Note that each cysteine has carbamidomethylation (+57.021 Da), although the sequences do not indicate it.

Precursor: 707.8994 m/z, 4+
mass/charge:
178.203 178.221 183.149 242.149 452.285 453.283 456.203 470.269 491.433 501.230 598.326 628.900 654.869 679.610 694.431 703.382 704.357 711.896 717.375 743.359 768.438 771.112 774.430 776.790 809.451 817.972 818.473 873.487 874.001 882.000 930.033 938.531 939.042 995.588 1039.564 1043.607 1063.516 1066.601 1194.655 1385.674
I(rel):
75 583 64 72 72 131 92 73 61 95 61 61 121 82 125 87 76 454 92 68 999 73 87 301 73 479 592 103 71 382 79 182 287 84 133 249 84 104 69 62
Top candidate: GDTNIK(+114.04)PILQVINIRPITTGNSPPR, fairly high
PTMs: a diglycine remnant of ubiquitin on K6
Formula: C123H210N38O38
Calculated monoisotopic mass: 2827.5668 Da
Mass error: +0.6 ppm
Intensity explained: 70%
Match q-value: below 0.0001
Taxon: Homo sapiens
Precursor neutral mass: 2827.568 Da
Matched peaks: 768.44 y14++, 818.47 y15++ 13C, 817.97 y15++, 711.90 y13++, 882.00 y16++, 776.79 y20+++, 1043.61 y19++, 938.53 y17++, 1039.56 y10, 453.28 int(IK(+114.04)P), 654.87 y12++, 1066.60 b9, 873.49 y16-NH3++, 501.23 b5, 703.38 precursor-H2O++++, 930.03 y17-NH3++, 809.45 y15-NH3++, 452.29 int(PILQ), 242.15 int(LQ), 1194.66 b10, 743.36 b6, 598.33 y11++

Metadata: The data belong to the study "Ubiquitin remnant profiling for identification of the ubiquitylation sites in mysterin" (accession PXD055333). The biological material was derived from Homo sapiens. Sample conditions: strain: HEK293T; material: cells; genotype: mysterin RING finger mutant (H4014N) overexpression; extract: K-ε-GG ubiquitin remnant peptide enrichment. Proteins were digested with trypsin. Recorded with HCD fragmentation (instrument: Orbitrap Fusion Lumos).